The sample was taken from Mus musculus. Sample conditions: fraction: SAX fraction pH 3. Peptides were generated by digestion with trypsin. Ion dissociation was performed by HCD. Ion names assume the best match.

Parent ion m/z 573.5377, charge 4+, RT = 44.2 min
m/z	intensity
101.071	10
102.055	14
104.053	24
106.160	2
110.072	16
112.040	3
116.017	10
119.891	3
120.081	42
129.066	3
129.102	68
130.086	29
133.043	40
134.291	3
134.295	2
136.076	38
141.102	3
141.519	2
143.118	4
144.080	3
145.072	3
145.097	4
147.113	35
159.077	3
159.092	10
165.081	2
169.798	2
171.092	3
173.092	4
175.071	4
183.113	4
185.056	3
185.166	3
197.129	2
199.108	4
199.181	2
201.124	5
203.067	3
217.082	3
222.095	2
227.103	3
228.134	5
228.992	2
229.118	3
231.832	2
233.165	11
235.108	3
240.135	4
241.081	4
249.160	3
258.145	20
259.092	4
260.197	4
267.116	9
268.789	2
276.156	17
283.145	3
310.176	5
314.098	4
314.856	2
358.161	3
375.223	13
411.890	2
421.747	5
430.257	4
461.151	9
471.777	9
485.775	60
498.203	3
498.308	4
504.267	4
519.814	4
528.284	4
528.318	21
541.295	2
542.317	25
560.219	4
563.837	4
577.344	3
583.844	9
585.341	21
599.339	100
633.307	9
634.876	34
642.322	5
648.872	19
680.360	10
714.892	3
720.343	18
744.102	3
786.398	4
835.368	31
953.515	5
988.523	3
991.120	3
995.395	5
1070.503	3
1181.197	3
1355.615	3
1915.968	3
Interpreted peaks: 147.113 is y1; 276.156 is y2; 375.223 is y3; 504.267 is y4; 633.307 is y5; 720.343 is y6; 835.368 is y7; 995.395 is y8; 498.203 is y8 2+; 203.067 is b2; 421.747 is b7 2+; 485.775 is b8 2+; 542.317 is b9 2+; 599.339 is b10 2+; 648.872 is b11 2+; 786.398 is b13 2+; 129.102 is y1-H2O; 130.086 is y1-NH3; 258.145 is y2-H2O; 185.056 is b2-H2O; 953.515 is b8-NH3; 175.071 is a2; 201.124 is int. EV-CO; 217.082 is int. SE; 228.134 is int. LN; 229.118 is int. EV; 241.081 is int. EE-H2O; 259.092 is int. EE; 358.161 is int. EEV; 461.151 is int. N[+0.9840]SEE; 101.071 is immonium Q; 102.055 is immonium E; 133.043 is immonium C(cam)
Suggested sequence: SDRLRTIQLNVC[+57.0215]N[+0.9840]SEEVEK (secure, 99%)
Modified residues: carbamidomethylation on C12 and deamidation on N13
Formula: C93H159N29O36S
Calculated mass: 2290.1223 Da
Bonds covered: 13 of 18
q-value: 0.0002
Protein match: D-beta-hydroxybutyrate dehydrogenase, mitochondrial (Bdh1, Q80XN0)
Location: 104-122
Neutral mass: 2290.122 Da